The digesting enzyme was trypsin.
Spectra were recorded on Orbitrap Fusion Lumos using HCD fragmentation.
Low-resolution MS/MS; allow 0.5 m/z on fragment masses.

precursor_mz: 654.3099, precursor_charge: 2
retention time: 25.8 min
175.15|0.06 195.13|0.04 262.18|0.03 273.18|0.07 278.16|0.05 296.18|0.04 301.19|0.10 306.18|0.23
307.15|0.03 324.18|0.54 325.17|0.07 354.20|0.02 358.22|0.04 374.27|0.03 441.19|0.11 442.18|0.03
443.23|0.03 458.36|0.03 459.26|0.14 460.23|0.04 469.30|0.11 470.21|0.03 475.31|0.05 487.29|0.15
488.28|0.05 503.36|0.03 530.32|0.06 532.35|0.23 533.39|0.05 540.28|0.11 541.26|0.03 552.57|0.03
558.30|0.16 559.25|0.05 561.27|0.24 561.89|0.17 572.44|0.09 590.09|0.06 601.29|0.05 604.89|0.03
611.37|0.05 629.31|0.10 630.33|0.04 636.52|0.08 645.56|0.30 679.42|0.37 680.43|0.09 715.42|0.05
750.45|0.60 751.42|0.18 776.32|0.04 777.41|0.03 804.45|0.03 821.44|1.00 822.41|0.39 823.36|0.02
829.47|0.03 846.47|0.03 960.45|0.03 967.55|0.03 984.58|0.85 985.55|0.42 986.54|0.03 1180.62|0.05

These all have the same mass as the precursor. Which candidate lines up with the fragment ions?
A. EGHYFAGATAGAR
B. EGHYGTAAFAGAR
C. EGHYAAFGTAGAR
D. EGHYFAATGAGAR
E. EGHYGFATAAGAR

C, that is, EGHYAAFGTAGAR.

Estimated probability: 0.99
Peak identities:
175.15	y1
374.27	y4
475.31	y5
532.35	y6
679.42	y7
750.45	y8
821.44	y9
984.58	y10
561.27	y11^2
324.18	b3
487.29	b4
558.30	b5
629.31	b6
776.32	b7
458.36	y5-NH3
804.45	y9-NH3
967.55	y10-NH3
306.18	b3-H2O
469.30	b4-H2O
540.28	b5-H2O
611.37	b6-H2O
296.18	a3
459.26	a4
530.32	a5
601.29	a6
645.56	p-H2O^2
488.28	b4+i
533.39	y6+i
559.25	b5+i
630.33	b6+i
680.43	y7+i
751.42	y8+i
822.41	y9+i
985.55	y10+i